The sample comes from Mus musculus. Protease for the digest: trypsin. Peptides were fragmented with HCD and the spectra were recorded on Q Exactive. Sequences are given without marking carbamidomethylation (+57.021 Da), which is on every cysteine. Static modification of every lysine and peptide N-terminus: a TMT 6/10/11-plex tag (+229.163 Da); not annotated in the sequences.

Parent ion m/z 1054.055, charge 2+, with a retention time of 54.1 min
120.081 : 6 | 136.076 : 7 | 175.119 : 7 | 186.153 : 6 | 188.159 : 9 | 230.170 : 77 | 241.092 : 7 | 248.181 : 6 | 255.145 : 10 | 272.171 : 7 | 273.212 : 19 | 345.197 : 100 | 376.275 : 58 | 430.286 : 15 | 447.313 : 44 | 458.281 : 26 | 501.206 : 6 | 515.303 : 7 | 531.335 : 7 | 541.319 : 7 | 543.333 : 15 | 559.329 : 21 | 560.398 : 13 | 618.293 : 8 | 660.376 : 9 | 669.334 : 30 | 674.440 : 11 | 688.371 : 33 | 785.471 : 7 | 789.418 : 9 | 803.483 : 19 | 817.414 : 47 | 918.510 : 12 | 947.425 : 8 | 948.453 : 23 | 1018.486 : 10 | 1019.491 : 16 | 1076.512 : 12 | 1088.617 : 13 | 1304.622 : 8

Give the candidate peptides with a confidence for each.
N[Deamidated]LTEEMAGLDENIAK - 99%

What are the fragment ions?
y(1)	376.275
y(2)	447.313
y(3)	560.398
y(4)	674.440
y(5)	803.483
y(6)	918.510
y(8)	1088.617
b(1)	345.197
b(2)	458.281
b(3)	559.329
b(4)	688.371
b(5)	817.414
b(6)	948.453
b(7)	1019.491
b(8)	1076.512
b(10)	1304.622
y(5)-H2O	785.471
b(3)-H2O	541.319
a(2)	430.286
a(3)	531.335
a(4)	660.376
a(5)	789.418
whole tag	230.170

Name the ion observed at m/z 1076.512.
The m/z 1076.512 peak is b(8), meaning the first 8 residues (NLTEEMAG), charge 1+.